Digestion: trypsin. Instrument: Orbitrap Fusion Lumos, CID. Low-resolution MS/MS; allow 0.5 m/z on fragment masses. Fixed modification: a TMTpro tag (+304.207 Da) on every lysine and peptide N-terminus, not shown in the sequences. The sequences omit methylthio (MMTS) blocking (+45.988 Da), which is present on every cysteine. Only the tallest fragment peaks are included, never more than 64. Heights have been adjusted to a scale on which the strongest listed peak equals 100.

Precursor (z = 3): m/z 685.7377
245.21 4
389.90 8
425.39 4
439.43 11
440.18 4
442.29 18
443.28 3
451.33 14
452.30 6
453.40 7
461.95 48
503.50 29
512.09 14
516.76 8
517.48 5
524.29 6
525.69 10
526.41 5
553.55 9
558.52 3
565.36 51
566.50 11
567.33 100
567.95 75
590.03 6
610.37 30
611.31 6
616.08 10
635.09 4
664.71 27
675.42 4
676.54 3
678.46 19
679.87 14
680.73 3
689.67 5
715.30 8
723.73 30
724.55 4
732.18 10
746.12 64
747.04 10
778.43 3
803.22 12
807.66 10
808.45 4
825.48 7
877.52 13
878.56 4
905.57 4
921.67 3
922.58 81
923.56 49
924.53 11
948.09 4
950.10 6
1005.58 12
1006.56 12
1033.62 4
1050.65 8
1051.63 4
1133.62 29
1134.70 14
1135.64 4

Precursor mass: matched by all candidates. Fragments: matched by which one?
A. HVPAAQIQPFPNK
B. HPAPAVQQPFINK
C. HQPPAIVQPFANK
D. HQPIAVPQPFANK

HPAPAVQQPFINK, listed as B.

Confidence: 0.99
Peak assignments: b8 2+ = 567.33, y5 = 922.58, b11 2+ = 746.12, y2 = 565.36, y5 M+1 = 923.56, y5 2+ = 461.95, y10 2+ = 723.73, b3 = 610.37, b8 = 1133.62, b7 2+ = 503.50, y3 = 678.46, b1 = 442.29, b8 M+1 = 1134.70, y1 = 451.33, p-H2O 3+ = 679.87, b6 = 877.52, b7 = 1005.58, b12 2+ = 803.22, b6 2+ = 439.43, y2 M+1 = 566.50, y6 2+ = 525.69, y12 2+ = 807.66, b9 2+ = 616.08, y6 = 1050.65, b5 2+ = 389.90, y4 = 825.48, y7 2+ = 590.03, b3 M+1 = 611.31, y1 M+1 = 452.30, y6 M+1 = 1051.63, b6 M+1 = 878.56, y5-NH3 = 905.57, y6-NH3 = 1033.62, b1 M+1 = 443.28, b5 = 778.43